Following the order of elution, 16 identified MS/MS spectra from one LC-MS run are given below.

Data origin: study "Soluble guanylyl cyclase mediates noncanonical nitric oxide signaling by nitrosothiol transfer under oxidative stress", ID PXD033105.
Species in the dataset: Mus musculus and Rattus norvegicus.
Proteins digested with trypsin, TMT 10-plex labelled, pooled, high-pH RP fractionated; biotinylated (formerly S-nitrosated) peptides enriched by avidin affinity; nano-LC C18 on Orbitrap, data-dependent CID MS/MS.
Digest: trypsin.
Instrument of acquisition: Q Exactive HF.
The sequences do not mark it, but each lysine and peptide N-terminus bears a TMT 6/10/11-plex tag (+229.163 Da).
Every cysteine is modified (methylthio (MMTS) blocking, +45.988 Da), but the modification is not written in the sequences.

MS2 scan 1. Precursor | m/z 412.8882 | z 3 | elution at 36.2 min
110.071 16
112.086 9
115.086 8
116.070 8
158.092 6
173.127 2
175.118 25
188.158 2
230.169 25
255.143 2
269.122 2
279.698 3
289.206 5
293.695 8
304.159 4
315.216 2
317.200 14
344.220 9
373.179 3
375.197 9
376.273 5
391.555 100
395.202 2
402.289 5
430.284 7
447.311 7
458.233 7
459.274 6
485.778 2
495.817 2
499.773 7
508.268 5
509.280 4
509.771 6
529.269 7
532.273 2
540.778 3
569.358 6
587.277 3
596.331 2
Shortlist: {"SLREM[+15.9949]AER": "secure"}
Calculated monoisotopic mass: 1235.6495 Da
Mass error: -5.4 ppm
Intensity explained: 66%
Backbone bonds with an ion: 6 of 7
Peak labels:
110.071 16 unassigned
112.086 9 imm R-NH3
115.086 8 unassigned
116.070 8 unassigned
158.092 6 y1-NH3
173.127 2 unassigned
175.118 25 y1
188.158 2 unassigned
230.169 25 whole tag
255.143 2 unassigned
269.122 2 unassigned
279.698 3 unassigned
289.206 5 a1
293.695 8 b3++
304.159 4 y2
315.216 2 unassigned
317.200 14 b1
344.220 9 unassigned
373.179 3 unassigned
375.197 9 y3
376.273 5 unassigned
391.555 100 parent-CH4SO+++
395.202 2 unassigned
402.289 5 a2
430.284 7 b2
447.311 7 unassigned
458.233 7 y4-CH4SO
459.274 6 unassigned
485.778 2 unassigned
495.817 2 unassigned
499.773 7 unassigned
508.268 5 unassigned
509.280 4 unassigned
509.771 6 unassigned
529.269 7 unassigned
532.273 2 unassigned
540.778 3 unassigned
569.358 6 b3-NH3
587.277 3 y5-CH4SO
596.331 2 unassigned

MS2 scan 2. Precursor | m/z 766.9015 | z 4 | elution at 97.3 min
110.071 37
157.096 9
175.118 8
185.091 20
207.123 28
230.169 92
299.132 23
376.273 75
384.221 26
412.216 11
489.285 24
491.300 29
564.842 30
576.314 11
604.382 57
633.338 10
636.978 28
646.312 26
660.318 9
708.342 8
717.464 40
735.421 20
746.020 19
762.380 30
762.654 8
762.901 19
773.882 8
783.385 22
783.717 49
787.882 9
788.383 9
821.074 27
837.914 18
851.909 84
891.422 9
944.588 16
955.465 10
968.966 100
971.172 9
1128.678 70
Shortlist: {"TSASGEEANSRPSAQPHPSGGLIIDK": "secure"}
Calculated monoisotopic mass: 3063.5991 Da
Mass error: -7.2 ppm
Intensity explained: 84%
Backbone bonds with an ion: 14 of 25
Peak labels:
110.071 37 imm H
157.096 9 int PS-CO
175.118 8 unassigned
185.091 20 int PS
207.123 28 unassigned
230.169 92 whole tag
299.132 23 int PSGG
376.273 75 y1
384.221 26 unassigned
412.216 11 int PSGGL
489.285 24 b3
491.300 29 y2
564.842 30 y9++
576.314 11 b4
604.382 57 y3
633.338 10 b5
636.978 28 unassigned
646.312 26 b17+++
660.318 9 b11++
708.342 8 unassigned
717.464 40 y4
735.421 20 unassigned
746.020 19 unassigned
762.380 30 b6
762.654 8 parent-NH3++++
762.901 19 parent-NH3++++ M+1
773.882 8 unassigned
783.385 22 b22+++
783.717 49 b22+++ M+1
787.882 9 b14++
788.383 9 b14++ M+1
821.074 27 b23+++
837.914 18 unassigned
851.909 84 b15++
891.422 9 b7
944.588 16 y7
955.465 10 unassigned
968.966 100 b17++
971.172 9 unassigned
1128.678 70 y9

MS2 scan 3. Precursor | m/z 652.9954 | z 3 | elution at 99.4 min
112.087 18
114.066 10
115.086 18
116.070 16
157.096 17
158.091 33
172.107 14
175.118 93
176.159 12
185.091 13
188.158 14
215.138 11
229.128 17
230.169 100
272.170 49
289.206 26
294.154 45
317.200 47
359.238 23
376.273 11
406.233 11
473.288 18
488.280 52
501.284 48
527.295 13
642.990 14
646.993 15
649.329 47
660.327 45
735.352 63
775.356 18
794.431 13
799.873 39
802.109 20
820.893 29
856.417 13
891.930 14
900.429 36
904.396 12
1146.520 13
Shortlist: {"SPSPGRLEEDGDELAR": "secure"}
Calculated monoisotopic mass: 1955.9751 Da
Mass error: -5.5 ppm
Intensity explained: 76%
Backbone bonds with an ion: 10 of 15
Peak labels:
112.087 18 imm R-NH3
114.066 10 unassigned
115.086 18 unassigned
116.070 16 unassigned
157.096 17 int PS-CO
158.091 33 y1-NH3
172.107 14 unassigned
175.118 93 y1
176.159 12 unassigned
185.091 13 int PS
188.158 14 unassigned
215.138 11 unassigned
229.128 17 y2-NH3
230.169 100 whole tag
272.170 49 unassigned
289.206 26 a1
294.154 45 unassigned
317.200 47 b1
359.238 23 y3
376.273 11 unassigned
406.233 11 b6++
473.288 18 a3
488.280 52 y4
501.284 48 b3
527.295 13 b8++
642.990 14 unassigned
646.993 15 parent-H2O+++
649.329 47 b10++
660.327 45 y6
735.352 63 b12++
775.356 18 y7
794.431 13 b6-NH3
799.873 39 b13++
802.109 20 unassigned
820.893 29 y15++
856.417 13 b14++
891.930 14 b15++
900.429 36 unassigned
904.396 12 y8
1146.520 13 y10

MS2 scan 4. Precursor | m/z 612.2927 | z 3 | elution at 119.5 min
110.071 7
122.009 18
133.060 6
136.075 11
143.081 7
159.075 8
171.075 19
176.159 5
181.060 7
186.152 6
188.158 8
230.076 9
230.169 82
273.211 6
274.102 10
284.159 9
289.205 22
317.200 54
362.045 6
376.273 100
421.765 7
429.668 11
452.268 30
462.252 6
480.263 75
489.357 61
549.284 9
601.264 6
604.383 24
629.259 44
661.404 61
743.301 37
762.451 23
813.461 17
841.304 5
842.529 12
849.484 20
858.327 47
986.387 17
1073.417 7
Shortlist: {"SYCNDQSTGDIK": "secure"}
Calculated monoisotopic mass: 1833.8643 Da
Mass error: -4.4 ppm
Intensity explained: 83%
Backbone bonds with an ion: 11 of 11
Peak labels:
110.071 7 unassigned
122.009 18 unassigned
133.060 6 unassigned
136.075 11 imm Y
143.081 7 unassigned
159.075 8 int TG
171.075 19 unassigned
176.159 5 unassigned
181.060 7 unassigned
186.152 6 unassigned
188.158 8 unassigned
230.076 9 int ND
230.169 82 whole tag
273.211 6 unassigned
274.102 10 int TGD
284.159 9 unassigned
289.205 22 a1
317.200 54 b1
362.045 6 unassigned
376.273 100 y1
421.765 7 unassigned
429.668 11 unassigned
452.268 30 a2
462.252 6 b2-H2O
480.263 75 b2
489.357 61 y2
549.284 9 unassigned
601.264 6 a3
604.383 24 y3
629.259 44 b3
661.404 61 y4
743.301 37 b4
762.451 23 y5
813.461 17 unassigned
841.304 5 b5-NH3
842.529 12 unassigned
849.484 20 y6
858.327 47 b5
986.387 17 b6
1073.417 7 b7

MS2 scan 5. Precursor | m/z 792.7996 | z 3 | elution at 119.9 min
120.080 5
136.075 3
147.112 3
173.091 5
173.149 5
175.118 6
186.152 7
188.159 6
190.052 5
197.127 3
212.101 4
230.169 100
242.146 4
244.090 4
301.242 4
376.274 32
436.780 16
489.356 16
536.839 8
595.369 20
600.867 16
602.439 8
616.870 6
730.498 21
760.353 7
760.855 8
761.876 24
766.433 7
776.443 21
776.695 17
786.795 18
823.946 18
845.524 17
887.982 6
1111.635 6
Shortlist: {"VGKETVQTTEDQILK": "secure"}
Calculated monoisotopic mass: 2375.3880 Da
Mass error: -4.6 ppm
Intensity explained: 65%
Backbone bonds with an ion: 8 of 14
Peak labels:
120.080 5 unassigned
136.075 3 unassigned
147.112 3 unassigned
173.091 5 unassigned
173.149 5 unassigned
175.118 6 unassigned
186.152 7 unassigned
188.159 6 unassigned
190.052 5 unassigned
197.127 3 unassigned
212.101 4 unassigned
230.169 100 whole tag
242.146 4 int QI
244.090 4 int DQ
301.242 4 a1
376.274 32 y1
436.780 16 b4++
489.356 16 y2
536.839 8 b6++
595.369 20 unassigned
600.867 16 b7++
602.439 8 y3
616.870 6 unassigned
730.498 21 y4
760.353 7 unassigned
760.855 8 unassigned
761.876 24 unassigned
766.433 7 b10++
776.443 21 unassigned
776.695 17 unassigned
786.795 18 parent-H2O+++
823.946 18 b11++
845.524 17 y5
887.982 6 b12++
1111.635 6 unassigned

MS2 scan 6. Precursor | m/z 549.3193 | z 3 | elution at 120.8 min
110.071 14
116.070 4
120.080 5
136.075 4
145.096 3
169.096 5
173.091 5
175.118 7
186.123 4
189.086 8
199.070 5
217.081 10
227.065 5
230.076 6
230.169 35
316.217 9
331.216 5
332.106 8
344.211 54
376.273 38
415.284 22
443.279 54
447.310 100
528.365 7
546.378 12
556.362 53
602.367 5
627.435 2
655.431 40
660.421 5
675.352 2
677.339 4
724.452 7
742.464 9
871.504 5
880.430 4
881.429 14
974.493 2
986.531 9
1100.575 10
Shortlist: {"NVLVSEDNVAK": "secure"}
Calculated monoisotopic mass: 1644.9452 Da
Mass error: -5.6 ppm
Intensity explained: 85%
Backbone bonds with an ion: 10 of 10
Peak labels:
110.071 14 unassigned
116.070 4 unassigned
120.080 5 unassigned
136.075 4 unassigned
145.096 3 unassigned
169.096 5 unassigned
173.091 5 unassigned
175.118 7 unassigned
186.123 4 unassigned
189.086 8 int SE-CO
199.070 5 int SE-H2O
217.081 10 int SE
227.065 5 unassigned
230.076 6 int DN
230.169 35 whole tag
316.217 9 a1
331.216 5 unassigned
332.106 8 int SED
344.211 54 b1
376.273 38 y1
415.284 22 a2
443.279 54 b2
447.310 100 y2
528.365 7 a3
546.378 12 y3
556.362 53 b3
602.367 5 unassigned
627.435 2 a4
655.431 40 b4
660.421 5 y4
675.352 2 unassigned
677.339 4 unassigned
724.452 7 b5-H2O
742.464 9 b5
871.504 5 b6
880.430 4 unassigned
881.429 14 unassigned
974.493 2 y7-NH3
986.531 9 b7
1100.575 10 b8

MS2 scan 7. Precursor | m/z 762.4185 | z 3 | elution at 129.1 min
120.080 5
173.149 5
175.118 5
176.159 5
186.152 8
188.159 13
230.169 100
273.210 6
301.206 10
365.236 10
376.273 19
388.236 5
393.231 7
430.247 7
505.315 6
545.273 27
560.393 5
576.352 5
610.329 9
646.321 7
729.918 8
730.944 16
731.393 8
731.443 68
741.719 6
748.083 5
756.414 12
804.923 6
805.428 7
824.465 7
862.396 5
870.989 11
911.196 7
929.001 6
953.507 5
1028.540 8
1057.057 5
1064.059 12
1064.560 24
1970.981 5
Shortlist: {"AEDTSEKLEFTAEK": "secure"}
Calculated monoisotopic mass: 2284.2407 Da
Mass error: -3.1 ppm
Intensity explained: 53%
Backbone bonds with an ion: 12 of 13
Peak labels:
120.080 5 imm F
173.149 5 unassigned
175.118 5 unassigned
176.159 5 unassigned
186.152 8 unassigned
188.159 13 unassigned
230.169 100 whole tag
273.210 6 a1
301.206 10 b1
365.236 10 unassigned
376.273 19 y1
388.236 5 unassigned
393.231 7 unassigned
430.247 7 b2
505.315 6 y2
545.273 27 b3
560.393 5 unassigned
576.352 5 y3
610.329 9 b7++
646.321 7 b4
729.918 8 unassigned
730.944 16 unassigned
731.393 8 b9++
731.443 68 unassigned
741.719 6 unassigned
748.083 5 unassigned
756.414 12 parent-H2O+++
804.923 6 b10++
805.428 7 b10++ M+1
824.465 7 y5
862.396 5 b6
870.989 11 y11++
911.196 7 unassigned
929.001 6 unassigned
953.507 5 y6
1028.540 8 unassigned
1057.057 5 unassigned
1064.059 12 unassigned
1064.560 24 unassigned
1970.981 5 unassigned

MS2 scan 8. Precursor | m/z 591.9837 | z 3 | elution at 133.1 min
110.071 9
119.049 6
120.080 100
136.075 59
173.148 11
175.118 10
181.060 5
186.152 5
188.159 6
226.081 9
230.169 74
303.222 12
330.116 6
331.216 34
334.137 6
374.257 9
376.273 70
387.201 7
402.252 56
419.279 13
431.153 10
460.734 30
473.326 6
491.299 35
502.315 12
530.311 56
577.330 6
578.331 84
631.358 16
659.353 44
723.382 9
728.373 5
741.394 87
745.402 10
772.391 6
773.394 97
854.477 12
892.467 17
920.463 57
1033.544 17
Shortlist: {"TAQENFLYSDK": "secure"}
Calculated monoisotopic mass: 1772.9351 Da
Mass error: -3.3 ppm
Intensity explained: 86%
Backbone bonds with an ion: 10 of 10
Peak labels:
110.071 9 unassigned
119.049 6 unassigned
120.080 100 imm F
136.075 59 imm Y
173.148 11 unassigned
175.118 10 unassigned
181.060 5 unassigned
186.152 5 unassigned
188.159 6 unassigned
226.081 9 unassigned
230.169 74 whole tag
303.222 12 a1
330.116 6 unassigned
331.216 34 b1
334.137 6 unassigned
374.257 9 a2
376.273 70 y1
387.201 7 unassigned
402.252 56 b2
419.279 13 unassigned
431.153 10 unassigned
460.734 30 unassigned
473.326 6 unassigned
491.299 35 y2
502.315 12 a3
530.311 56 b3
577.330 6 unassigned
578.331 84 y3
631.358 16 a4
659.353 44 b4
723.382 9 y4-H2O
728.373 5 unassigned
741.394 87 y4
745.402 10 a5
772.391 6 unassigned
773.394 97 b5
854.477 12 y5
892.467 17 a6
920.463 57 b6
1033.544 17 b7

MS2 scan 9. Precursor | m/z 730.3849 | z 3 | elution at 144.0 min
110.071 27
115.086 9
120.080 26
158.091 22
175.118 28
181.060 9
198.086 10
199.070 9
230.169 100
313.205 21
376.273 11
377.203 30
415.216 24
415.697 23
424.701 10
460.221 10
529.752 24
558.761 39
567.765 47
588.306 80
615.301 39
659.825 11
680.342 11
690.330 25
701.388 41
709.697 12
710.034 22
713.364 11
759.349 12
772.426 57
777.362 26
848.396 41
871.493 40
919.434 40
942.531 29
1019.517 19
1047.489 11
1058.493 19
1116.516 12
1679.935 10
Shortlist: {"M[+15.9949]PSESAAQSLAVALPSQTR": "secure"}
Calculated monoisotopic mass: 2188.1361 Da
Mass error: -1.5 ppm
Intensity explained: 58%
Backbone bonds with an ion: 12 of 18
Peak labels:
110.071 27 unassigned
115.086 9 unassigned
120.080 26 unassigned
158.091 22 y1-NH3
175.118 28 y1
181.060 9 unassigned
198.086 10 unassigned
199.070 9 unassigned
230.169 100 whole tag
313.205 21 unassigned
376.273 11 unassigned
377.203 30 b1
415.216 24 unassigned
415.697 23 unassigned
424.701 10 unassigned
460.221 10 unassigned
529.752 24 unassigned
558.761 39 unassigned
567.765 47 unassigned
588.306 80 y5
615.301 39 unassigned
659.825 11 unassigned
680.342 11 unassigned
690.330 25 b4
701.388 41 y6
709.697 12 unassigned
710.034 22 unassigned
713.364 11 b5-CH4SO
759.349 12 b5-H2O
772.426 57 y7
777.362 26 b5
848.396 41 b6
871.493 40 y8
919.434 40 b7
942.531 29 y9
1019.517 19 unassigned
1047.489 11 b8
1058.493 19 unassigned
1116.516 12 b9-H2O
1679.935 10 unassigned

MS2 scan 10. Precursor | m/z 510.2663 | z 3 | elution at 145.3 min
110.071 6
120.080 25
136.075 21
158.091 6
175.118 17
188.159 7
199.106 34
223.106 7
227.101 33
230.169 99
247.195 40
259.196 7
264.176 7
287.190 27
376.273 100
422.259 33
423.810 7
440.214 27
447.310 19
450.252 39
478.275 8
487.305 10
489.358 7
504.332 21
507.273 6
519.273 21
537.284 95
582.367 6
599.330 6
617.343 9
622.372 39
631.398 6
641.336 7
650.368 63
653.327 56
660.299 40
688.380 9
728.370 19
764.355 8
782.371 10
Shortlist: {"GYSIPECQK": "secure"}
Calculated monoisotopic mass: 1527.7831 Da
Mass error: -3.9 ppm
Intensity explained: 74%
Backbone bonds with an ion: 8 of 8
Peak labels:
110.071 6 unassigned
120.080 25 unassigned
136.075 21 imm Y
158.091 6 unassigned
175.118 17 unassigned
188.159 7 unassigned
199.106 34 int PE-CO
223.106 7 unassigned
227.101 33 int PE
230.169 99 whole tag
247.195 40 unassigned
259.196 7 a1
264.176 7 unassigned
287.190 27 b1
376.273 100 y1
422.259 33 a2
423.810 7 unassigned
440.214 27 y5++
447.310 19 unassigned
450.252 39 b2
478.275 8 unassigned
487.305 10 y2-NH3
489.358 7 unassigned
504.332 21 y2
507.273 6 unassigned
519.273 21 b3-H2O
537.284 95 b3
582.367 6 unassigned
599.330 6 unassigned
617.343 9 unassigned
622.372 39 a4
631.398 6 unassigned
641.336 7 unassigned
650.368 63 b4
653.327 56 y3
660.299 40 unassigned
688.380 9 unassigned
728.370 19 unassigned
764.355 8 y4-H2O
782.371 10 y4

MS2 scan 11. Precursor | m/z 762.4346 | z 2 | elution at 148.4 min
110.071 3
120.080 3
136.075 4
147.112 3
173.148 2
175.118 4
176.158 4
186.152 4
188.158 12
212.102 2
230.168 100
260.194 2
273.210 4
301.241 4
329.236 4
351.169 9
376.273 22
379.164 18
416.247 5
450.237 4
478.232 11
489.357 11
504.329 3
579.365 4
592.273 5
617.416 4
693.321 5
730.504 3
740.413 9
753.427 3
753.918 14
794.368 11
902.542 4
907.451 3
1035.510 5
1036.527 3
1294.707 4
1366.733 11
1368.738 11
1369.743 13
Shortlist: {"CVNTTLQIK": "secure"}
Calculated monoisotopic mass: 1522.8617 Da
Mass error: -4.6 ppm
Intensity explained: 65%
Backbone bonds with an ion: 8 of 8
Peak labels:
110.071 3 unassigned
120.080 3 unassigned
136.075 4 unassigned
147.112 3 unassigned
173.148 2 unassigned
175.118 4 unassigned
176.158 4 unassigned
186.152 4 unassigned
188.158 12 unassigned
212.102 2 unassigned
230.168 100 whole tag
260.194 2 unassigned
273.210 4 unassigned
301.241 4 unassigned
329.236 4 unassigned
351.169 9 a1
376.273 22 y1
379.164 18 b1
416.247 5 unassigned
450.237 4 a2
478.232 11 b2
489.357 11 y2
504.329 3 unassigned
579.365 4 unassigned
592.273 5 b3
617.416 4 y3
693.321 5 b4
730.504 3 y4
740.413 9 unassigned
753.427 3 parent-H2O++
753.918 14 parent-NH3++
794.368 11 b5
902.542 4 unassigned
907.451 3 b6
1035.510 5 b7
1036.527 3 unassigned
1294.707 4 unassigned
1366.733 11 unassigned
1368.738 11 unassigned
1369.743 13 unassigned

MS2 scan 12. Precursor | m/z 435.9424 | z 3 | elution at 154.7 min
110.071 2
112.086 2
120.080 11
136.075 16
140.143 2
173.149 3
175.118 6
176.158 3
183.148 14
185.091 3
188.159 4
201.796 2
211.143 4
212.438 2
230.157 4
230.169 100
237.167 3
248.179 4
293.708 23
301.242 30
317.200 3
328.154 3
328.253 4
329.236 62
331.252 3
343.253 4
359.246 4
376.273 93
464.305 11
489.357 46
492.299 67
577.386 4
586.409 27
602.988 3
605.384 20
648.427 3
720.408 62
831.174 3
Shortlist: {"VYIDPLK": "secure"}
Calculated monoisotopic mass: 1304.8110 Da
Mass error: -4.3 ppm
Intensity explained: 88%
Backbone bonds with an ion: 6 of 6
Peak labels:
110.071 2 unassigned
112.086 2 unassigned
120.080 11 unassigned
136.075 16 imm Y
140.143 2 unassigned
173.149 3 unassigned
175.118 6 unassigned
176.158 3 unassigned
183.148 14 int PL-CO
185.091 3 unassigned
188.159 4 unassigned
201.796 2 unassigned
211.143 4 int PL
212.438 2 unassigned
230.157 4 unassigned
230.169 100 whole tag
237.167 3 unassigned
248.179 4 unassigned
293.708 23 y3++
301.242 30 a1
317.200 3 unassigned
328.154 3 unassigned
328.253 4 unassigned
329.236 62 b1
331.252 3 unassigned
343.253 4 unassigned
359.246 4 y1-NH3
376.273 93 y1
464.305 11 a2
489.357 46 y2
492.299 67 b2
577.386 4 a3
586.409 27 y3
602.988 3 unassigned
605.384 20 b3
648.427 3 unassigned
720.408 62 b4
831.174 3 unassigned

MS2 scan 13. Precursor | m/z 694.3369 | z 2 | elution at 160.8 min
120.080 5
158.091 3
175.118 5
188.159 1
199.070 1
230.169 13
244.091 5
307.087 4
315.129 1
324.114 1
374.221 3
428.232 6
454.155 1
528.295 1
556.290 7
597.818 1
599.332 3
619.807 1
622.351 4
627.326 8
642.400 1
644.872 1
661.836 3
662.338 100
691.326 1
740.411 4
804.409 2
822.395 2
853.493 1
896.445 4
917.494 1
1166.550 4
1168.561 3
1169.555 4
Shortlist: {"M[+15.9949]DQAIIFCR": "probable"}
Calculated monoisotopic mass: 1386.6661 Da
Mass error: -4.9 ppm
Intensity explained: 80%
Backbone bonds with an ion: 6 of 8
Peak labels:
120.080 5 imm F
158.091 3 y1-NH3
175.118 5 y1
188.159 1 unassigned
199.070 1 unassigned
230.169 13 whole tag
244.091 5 unassigned
307.087 4 y2-NH3
315.129 1 unassigned
324.114 1 y2
374.221 3 unassigned
428.232 6 b2-CH4SO
454.155 1 y3-NH3
528.295 1 unassigned
556.290 7 b3-CH4SO
597.818 1 unassigned
599.332 3 unassigned
619.807 1 unassigned
622.351 4 unassigned
627.326 8 b4-CH4SO
642.400 1 unassigned
644.872 1 unassigned
661.836 3 unassigned
662.338 100 parent-CH4SO++
691.326 1 b4
740.411 4 b5-CH4SO
804.409 2 b5
822.395 2 unassigned
853.493 1 b6-CH4SO
896.445 4 y7
917.494 1 b6
1166.550 4 unassigned
1168.561 3 unassigned
1169.555 4 unassigned

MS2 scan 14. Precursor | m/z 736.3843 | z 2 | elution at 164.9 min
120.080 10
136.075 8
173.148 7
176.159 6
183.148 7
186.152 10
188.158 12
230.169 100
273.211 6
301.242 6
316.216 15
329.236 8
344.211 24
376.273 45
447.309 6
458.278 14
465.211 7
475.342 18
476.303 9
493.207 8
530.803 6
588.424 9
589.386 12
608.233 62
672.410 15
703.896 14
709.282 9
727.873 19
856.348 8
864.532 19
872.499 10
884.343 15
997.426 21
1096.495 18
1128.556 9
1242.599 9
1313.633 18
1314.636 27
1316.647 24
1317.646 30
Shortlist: {"NCDEFLVK": "secure"}
Calculated monoisotopic mass: 1470.7617 Da
Mass error: -5.2 ppm
Intensity explained: 60%
Backbone bonds with an ion: 6 of 7
Peak labels:
120.080 10 imm F
136.075 8 unassigned
173.148 7 unassigned
176.159 6 unassigned
183.148 7 unassigned
186.152 10 unassigned
188.158 12 unassigned
230.169 100 whole tag
273.211 6 unassigned
301.242 6 unassigned
316.216 15 a1
329.236 8 unassigned
344.211 24 b1
376.273 45 y1
447.309 6 unassigned
458.278 14 unassigned
465.211 7 a2
475.342 18 y2
476.303 9 unassigned
493.207 8 b2
530.803 6 unassigned
588.424 9 y3
589.386 12 unassigned
608.233 62 b3
672.410 15 unassigned
703.896 14 unassigned
709.282 9 unassigned
727.873 19 parent-NH3++
856.348 8 a5
864.532 19 y5
872.499 10 unassigned
884.343 15 b5
997.426 21 b6
1096.495 18 b7
1128.556 9 y7
1242.599 9 unassigned
1313.633 18 unassigned
1314.636 27 unassigned
1316.647 24 unassigned
1317.646 30 unassigned

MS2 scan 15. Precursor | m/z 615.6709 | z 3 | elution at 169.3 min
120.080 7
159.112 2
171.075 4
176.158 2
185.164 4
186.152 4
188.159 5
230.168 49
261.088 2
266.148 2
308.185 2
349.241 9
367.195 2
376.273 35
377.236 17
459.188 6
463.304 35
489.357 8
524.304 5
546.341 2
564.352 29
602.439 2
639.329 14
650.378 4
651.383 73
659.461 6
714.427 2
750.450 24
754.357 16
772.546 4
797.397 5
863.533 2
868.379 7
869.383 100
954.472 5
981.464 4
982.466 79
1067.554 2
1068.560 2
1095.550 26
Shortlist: {"FFDDDLLVSTSK": "secure"}
Calculated monoisotopic mass: 1843.9973 Da
Mass error: -3.5 ppm
Intensity explained: 88%
Backbone bonds with an ion: 11 of 11
Peak labels:
120.080 7 imm F
159.112 2 unassigned
171.075 4 unassigned
176.158 2 unassigned
185.164 4 unassigned
186.152 4 unassigned
188.159 5 unassigned
230.168 49 whole tag
261.088 2 unassigned
266.148 2 unassigned
308.185 2 unassigned
349.241 9 a1
367.195 2 unassigned
376.273 35 y1
377.236 17 b1
459.188 6 unassigned
463.304 35 y2
489.357 8 unassigned
524.304 5 b2
546.341 2 y3-H2O
564.352 29 y3
602.439 2 unassigned
639.329 14 b3
650.378 4 unassigned
651.383 73 y4
659.461 6 unassigned
714.427 2 unassigned
750.450 24 y5
754.357 16 b4
772.546 4 unassigned
797.397 5 unassigned
863.533 2 y6
868.379 7 unassigned
869.383 100 b5
954.472 5 a6
981.464 4 unassigned
982.466 79 b6
1067.554 2 a7
1068.560 2 a7 M+1
1095.550 26 b7

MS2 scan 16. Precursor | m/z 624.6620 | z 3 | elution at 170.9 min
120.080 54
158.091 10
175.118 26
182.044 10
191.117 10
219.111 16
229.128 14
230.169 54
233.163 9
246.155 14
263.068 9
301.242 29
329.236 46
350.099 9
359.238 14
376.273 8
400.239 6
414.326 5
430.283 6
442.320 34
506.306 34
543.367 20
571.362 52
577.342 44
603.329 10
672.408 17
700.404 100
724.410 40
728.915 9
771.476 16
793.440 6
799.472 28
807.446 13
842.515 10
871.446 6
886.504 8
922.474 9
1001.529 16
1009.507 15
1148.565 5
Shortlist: {"VIEEVSDM[+15.9949]FAFIAR": "secure"}
Calculated monoisotopic mass: 1870.9702 Da
Mass error: -3.2 ppm
Intensity explained: 92%
Backbone bonds with an ion: 13 of 13
Peak labels:
120.080 54 imm F
158.091 10 y1-NH3
175.118 26 y1
182.044 10 unassigned
191.117 10 int FA-CO
219.111 16 int FA
229.128 14 y2-NH3
230.169 54 whole tag
233.163 9 unassigned
246.155 14 y2
263.068 9 int DM[+15.9949]
301.242 29 a1
329.236 46 b1
350.099 9 int SDM[+15.9949]
359.238 14 y3
376.273 8 unassigned
400.239 6 unassigned
414.326 5 a2
430.283 6 unassigned
442.320 34 b2
506.306 34 y4
543.367 20 a3
571.362 52 b3
577.342 44 y5
603.329 10 parent-CH4SO+++
672.408 17 a4
700.404 100 b4
724.410 40 y6
728.915 9 unassigned
771.476 16 a5
793.440 6 unassigned
799.472 28 b5
807.446 13 y7-CH4SO
842.515 10 unassigned
871.446 6 y7
886.504 8 b6
922.474 9 y8-CH4SO
1001.529 16 b7
1009.507 15 y9-CH4SO
1148.565 5 b8